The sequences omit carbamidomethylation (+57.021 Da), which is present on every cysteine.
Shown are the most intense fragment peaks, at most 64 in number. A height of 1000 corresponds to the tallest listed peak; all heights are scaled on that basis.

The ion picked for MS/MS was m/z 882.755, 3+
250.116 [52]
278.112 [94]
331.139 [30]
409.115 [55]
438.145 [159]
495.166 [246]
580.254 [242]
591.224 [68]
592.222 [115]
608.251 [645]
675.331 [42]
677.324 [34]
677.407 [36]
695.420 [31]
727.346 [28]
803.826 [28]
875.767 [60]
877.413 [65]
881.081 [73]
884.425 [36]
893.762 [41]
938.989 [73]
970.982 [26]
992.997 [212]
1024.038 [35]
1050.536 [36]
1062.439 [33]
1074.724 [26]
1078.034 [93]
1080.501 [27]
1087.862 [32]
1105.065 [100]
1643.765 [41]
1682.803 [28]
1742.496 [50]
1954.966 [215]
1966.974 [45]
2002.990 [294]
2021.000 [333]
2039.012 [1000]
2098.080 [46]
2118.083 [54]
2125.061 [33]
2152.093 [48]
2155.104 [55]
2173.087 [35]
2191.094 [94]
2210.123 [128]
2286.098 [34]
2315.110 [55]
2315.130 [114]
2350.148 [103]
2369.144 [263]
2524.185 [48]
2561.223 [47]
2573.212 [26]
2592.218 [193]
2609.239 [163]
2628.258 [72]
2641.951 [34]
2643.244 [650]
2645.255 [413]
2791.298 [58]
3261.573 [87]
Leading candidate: unidentified

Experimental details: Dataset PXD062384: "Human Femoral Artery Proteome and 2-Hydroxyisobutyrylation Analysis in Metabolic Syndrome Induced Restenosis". Sample source (organism): Homo sapiens. Proteolysis: trypsin. Note that the instrument was timsTOF Pro. Charge deconvolution was applied to those fragments whose charge was readable.